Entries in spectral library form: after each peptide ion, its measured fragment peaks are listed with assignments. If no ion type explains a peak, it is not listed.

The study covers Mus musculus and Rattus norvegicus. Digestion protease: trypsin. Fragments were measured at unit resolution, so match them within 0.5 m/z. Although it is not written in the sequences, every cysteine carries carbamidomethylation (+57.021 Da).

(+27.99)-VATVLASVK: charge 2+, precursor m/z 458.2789
147.08 = 33 (y1+)
199.09 = 33 (b2+)
246.22 = 17 (y2+)
282.16 = 108 (b3-H2O+)
300.15 = 128 (b3+)
333.25 = 248 (y3+)
359.29 = 109 (y7++)
381.24 = 470 (b4-H2O+)
385.72 = 136 (y8-H2O++)
394.80 = 60 (y8++)
399.31 = 257 (b4+)
404.27 = 368 (y4+)
494.34 = 29 (b5-H2O+)
499.44 = 29 (y5-H2O+)
512.32 = 226 (b5+)
517.37 = 999 (y5+)
565.32 = 29 (b6-H2O+)
583.34 = 183 (b6+)
616.42 = 345 (y6+)
670.49 = 33 (b7+)
717.50 = 139 (y7+)
751.49 = 54 (b8-H2O+)
Match confidence: good